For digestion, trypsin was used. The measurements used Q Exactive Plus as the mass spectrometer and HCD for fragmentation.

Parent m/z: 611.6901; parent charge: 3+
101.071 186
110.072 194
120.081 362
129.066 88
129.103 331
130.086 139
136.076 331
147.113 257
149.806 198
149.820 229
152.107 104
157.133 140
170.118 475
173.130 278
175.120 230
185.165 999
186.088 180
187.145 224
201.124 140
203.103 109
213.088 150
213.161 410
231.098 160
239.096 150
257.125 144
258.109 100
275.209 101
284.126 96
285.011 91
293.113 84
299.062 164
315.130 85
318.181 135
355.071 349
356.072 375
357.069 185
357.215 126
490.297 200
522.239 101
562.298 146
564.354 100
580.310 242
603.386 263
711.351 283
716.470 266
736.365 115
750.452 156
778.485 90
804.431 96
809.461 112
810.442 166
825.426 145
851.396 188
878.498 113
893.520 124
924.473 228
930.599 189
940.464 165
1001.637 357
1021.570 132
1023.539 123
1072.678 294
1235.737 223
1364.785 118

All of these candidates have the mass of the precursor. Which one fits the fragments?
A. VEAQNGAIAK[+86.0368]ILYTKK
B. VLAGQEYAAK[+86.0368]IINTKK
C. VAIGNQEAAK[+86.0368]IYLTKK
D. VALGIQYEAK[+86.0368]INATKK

Answer: B
Match counts for b and y ions: 2 for A, 11 for B, 2 for C and 2 for D.

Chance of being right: 0.90
Annotation: a2 185.165, b2 213.161, y8 1001.637, imm Y 136.076, y1-18 129.103, y9 1072.678, y6 716.470, y5 603.386, y1 147.113, b6-18 580.310, y10 1235.737, y4 490.297, y7 930.599, imm Q 101.071, internal-AGQ 257.125, y1-17 130.086, internal-AAK[+86.0368] 357.215, y11 1364.785, y2 275.209, internal-GQE 315.130